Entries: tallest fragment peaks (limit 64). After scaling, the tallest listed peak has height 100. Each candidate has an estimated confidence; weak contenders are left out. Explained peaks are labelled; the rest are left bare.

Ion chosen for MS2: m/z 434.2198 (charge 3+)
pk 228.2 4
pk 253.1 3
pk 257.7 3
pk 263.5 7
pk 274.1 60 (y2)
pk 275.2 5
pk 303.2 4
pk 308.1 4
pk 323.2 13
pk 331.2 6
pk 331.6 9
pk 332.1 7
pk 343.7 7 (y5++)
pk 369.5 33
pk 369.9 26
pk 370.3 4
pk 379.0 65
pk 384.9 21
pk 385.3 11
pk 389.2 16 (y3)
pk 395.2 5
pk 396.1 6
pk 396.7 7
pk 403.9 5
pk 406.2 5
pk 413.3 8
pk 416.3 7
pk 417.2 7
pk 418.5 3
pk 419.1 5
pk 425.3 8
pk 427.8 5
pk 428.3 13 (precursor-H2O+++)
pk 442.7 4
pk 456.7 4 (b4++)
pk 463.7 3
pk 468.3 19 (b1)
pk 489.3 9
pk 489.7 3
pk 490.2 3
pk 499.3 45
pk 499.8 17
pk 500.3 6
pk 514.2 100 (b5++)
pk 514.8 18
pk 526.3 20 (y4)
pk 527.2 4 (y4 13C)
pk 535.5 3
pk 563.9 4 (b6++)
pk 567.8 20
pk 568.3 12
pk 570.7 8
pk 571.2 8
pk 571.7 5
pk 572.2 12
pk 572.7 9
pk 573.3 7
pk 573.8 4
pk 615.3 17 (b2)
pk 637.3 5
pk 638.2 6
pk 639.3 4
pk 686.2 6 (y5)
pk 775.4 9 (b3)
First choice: (tmtpro)-YFC(cam)HDVR [0.99]
Elemental formula: C52[13C]7H86N14[15N]2O15S | Monoisotopic mass: 1299.6355 Da | Precursor mass error: +1.6 ppm | Share of listed intensity explained: 35% | Bonds covered: 6 of 6 | Precursor neutral mass: 1299.638 Da | Residues whose order the peaks leave open: none

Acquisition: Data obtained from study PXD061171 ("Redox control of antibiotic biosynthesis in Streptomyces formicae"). The sample was sourced from Streptomyces formicae. Conditions of this sample: material: whole-cell biomass; medium: SFM agar; time: 5 days growth. Cleavage enzyme: trypsin. MS instrument: Orbitrap Eclipse | fragmentation: CID. Fragment m/z values are accurate only to about 0.5.